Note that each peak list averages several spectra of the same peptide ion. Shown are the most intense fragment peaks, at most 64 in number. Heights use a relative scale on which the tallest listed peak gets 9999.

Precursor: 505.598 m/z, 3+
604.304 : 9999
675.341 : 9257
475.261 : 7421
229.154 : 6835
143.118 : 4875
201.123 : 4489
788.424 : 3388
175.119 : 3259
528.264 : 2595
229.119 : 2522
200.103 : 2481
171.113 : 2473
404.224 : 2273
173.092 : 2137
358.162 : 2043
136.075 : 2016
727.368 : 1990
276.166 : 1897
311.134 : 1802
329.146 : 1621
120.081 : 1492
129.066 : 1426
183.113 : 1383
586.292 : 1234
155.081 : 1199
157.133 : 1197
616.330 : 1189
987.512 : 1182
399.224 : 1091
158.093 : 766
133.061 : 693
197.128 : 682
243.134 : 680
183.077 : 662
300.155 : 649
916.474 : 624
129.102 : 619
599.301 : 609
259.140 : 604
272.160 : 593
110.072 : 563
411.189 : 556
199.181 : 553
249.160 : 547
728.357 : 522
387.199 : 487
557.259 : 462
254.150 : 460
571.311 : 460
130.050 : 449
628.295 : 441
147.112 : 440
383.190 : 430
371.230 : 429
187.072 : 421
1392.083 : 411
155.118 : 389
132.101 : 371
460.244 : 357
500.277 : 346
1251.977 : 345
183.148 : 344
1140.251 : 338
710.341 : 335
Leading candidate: VAN(deam)LEAQLAEAQTR - 99%
Modified residues: deamidation on N3; Monoisotopic mass: 1513.7736 Da; Cleavages seen: 11 of 13; Taxon: Escherichia coli
Marked peaks:
a2	143.118
y1-NH3	158.093
b2	171.113
y1	175.119
int. AN(deam)	187.072
int. AQ	200.103
int. N(deam)L-CO	201.123
int. N(deam)L	229.119
int. LE	243.134
y2-NH3	259.140
y2	276.166
int. AN(deam)L	300.155
int. EAQ-H2O	311.134
int. EAQ	329.146
int. N(deam)LE	358.162
a4	371.230
y3-NH3	387.199
b4	399.224
y3	404.224
y4	475.261
a5	500.277
b5	528.264
a6	571.311
y5-H2O	586.292
b6	599.301
y5	604.304
y6	675.341
b7-NH3	710.341
b7	727.368
y7	788.424
y8	916.474
y9	987.512

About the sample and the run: Sample origin: Escherichia coli. Fragmented by HCD.